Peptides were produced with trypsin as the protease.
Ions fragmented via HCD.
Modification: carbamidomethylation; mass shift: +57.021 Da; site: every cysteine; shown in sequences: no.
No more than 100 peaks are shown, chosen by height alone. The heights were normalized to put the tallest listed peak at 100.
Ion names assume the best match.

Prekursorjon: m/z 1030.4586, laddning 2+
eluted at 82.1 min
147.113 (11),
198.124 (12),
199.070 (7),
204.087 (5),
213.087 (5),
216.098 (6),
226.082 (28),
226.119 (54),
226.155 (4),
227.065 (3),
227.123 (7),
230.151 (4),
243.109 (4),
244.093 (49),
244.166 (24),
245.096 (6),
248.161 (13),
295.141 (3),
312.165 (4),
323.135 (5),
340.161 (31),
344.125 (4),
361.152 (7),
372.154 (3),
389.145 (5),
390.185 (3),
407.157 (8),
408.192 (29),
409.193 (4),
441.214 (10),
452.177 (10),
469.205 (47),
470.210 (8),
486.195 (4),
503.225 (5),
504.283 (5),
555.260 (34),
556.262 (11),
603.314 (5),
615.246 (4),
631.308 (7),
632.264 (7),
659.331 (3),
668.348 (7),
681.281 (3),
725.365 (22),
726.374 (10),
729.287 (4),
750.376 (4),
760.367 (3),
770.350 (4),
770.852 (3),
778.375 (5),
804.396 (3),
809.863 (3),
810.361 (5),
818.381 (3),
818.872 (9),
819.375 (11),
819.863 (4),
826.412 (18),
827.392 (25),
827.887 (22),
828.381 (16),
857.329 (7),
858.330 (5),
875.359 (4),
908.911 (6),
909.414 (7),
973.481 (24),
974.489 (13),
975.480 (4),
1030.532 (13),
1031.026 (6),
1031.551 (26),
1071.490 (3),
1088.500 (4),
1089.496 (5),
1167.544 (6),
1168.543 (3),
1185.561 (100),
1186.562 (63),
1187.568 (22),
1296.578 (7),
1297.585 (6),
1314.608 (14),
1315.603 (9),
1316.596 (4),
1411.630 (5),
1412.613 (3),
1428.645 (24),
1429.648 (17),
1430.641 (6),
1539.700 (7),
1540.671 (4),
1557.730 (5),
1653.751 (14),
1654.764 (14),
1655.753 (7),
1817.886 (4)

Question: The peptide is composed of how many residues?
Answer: 17 residues.

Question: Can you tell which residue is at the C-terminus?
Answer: K, that is, lysine.

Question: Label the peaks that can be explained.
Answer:
147.113	y1 +K
248.161	y2 +T
408.192	y3 +C
555.260	y4 +F
668.348	y5 +L
725.365	y6 +G
826.412	y7 +T
973.481	y8 +F
1088.500	y9 +D
1185.561	y10 +P
1314.608	y11 +E
1428.645	y12 +N
1653.751	y14 +PQ
827.392	y14^2
908.911	y15^2 +Y
244.093	b2 +EN
407.157	b3 +Y
632.264	b5 +PQ
875.359	b7 +NE
230.151	y2-H2O
390.185	y3-H2O
1071.490	y9-NH3
1167.544	y10-H2O
1411.630	y12-NH3
770.350	y13-NH3^2
818.381	y14-H2O^2
818.872	y14-NH3^2
226.082	b2-H2O
227.065	b2-NH3
389.145	b3-H2O
486.195	b4-H2O
615.246	b5-NH3
729.287	b6-NH3
216.098	a2
198.124	int(PQ-CO)
213.087	int(PD)
226.119	int(PQ)
243.109	int(QN)
340.161	int(PQN)
372.154	int(QNE)
469.205	int(PQNE)
503.225	int(NYPQ)
631.308	int(PDFTGL)
681.281	int(PQNEPD)
227.123	int(PQ)+i
245.096	b2+i
409.193	y3+i
470.210	int(PQNE)+i
556.262	y4+i
726.374	y6+i
770.852	y13-NH3^2+i
819.375	y14-NH3^2+i
827.887	y14^2+i
828.381	y14^2+2i
909.414	y15^2+i
974.489	y8+i
1089.496	y9+i
1168.543	y10-H2O+i
1186.562	y10+i
1187.568	y10+2i
1315.603	y11+i
1316.596	y11+2i
1429.648	y12+i
1430.641	y12+2i
1654.764	y14+i

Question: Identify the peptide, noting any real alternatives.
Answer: ENYPQNEPDFTGLFCTK (almost certain)

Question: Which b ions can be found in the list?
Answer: b2, b3, b5 and b7.

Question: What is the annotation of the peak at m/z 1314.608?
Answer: m/z: 1314.608 | Ion: y11 | Description: the last 11 residues (EPDFTGLFCTK), charge 1+

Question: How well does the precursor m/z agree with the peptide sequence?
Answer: The calculated value is m/z 1030.4569, and the resulting error is +1.6 ppm.